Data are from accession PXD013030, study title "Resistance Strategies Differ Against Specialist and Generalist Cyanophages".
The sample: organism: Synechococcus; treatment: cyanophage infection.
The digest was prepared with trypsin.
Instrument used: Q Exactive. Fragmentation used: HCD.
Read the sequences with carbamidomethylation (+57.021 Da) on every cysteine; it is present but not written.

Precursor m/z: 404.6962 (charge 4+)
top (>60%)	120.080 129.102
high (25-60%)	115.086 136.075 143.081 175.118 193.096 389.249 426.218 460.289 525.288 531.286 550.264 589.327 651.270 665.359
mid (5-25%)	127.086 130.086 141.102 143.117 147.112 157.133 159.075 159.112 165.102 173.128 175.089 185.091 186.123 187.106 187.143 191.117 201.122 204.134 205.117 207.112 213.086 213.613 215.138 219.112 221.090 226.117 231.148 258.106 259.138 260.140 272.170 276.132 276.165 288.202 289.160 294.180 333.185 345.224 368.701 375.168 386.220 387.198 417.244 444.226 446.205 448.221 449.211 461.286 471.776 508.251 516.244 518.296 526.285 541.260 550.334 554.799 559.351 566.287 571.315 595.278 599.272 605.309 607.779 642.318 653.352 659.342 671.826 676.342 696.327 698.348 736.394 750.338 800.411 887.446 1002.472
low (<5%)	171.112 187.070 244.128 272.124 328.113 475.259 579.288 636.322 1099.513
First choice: AAMKDPDSFQVHNR [confident]
Mods: none
Elemental formula: C68H106N22O22S
Mass error: -1.0 ppm
Matched intensity: 33%
Bonds covered: 11 of 13
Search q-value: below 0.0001
Observed mass: 1614.756 Da
Order taken from the database: F9-Q10
Marked peaks: a2 at 115.086, imm. F at 120.080, b2 at 143.081, y1 at 175.118, b4-NH3^2 at 193.096, y3^2 at 213.613, y2 at 289.160, int. DPD at 328.113, int. MKD at 375.168, y3 at 426.218, y7^2 at 444.226, int. AMKD at 446.205, y11^3 at 448.221, y4 at 525.288, y9-H2O^2 at 541.260, y9^2 at 550.264, y10^2 at 607.779, y5-NH3 at 636.322, y11^2 at 671.826, y6 at 800.411, y7 at 887.446, y8 at 1002.472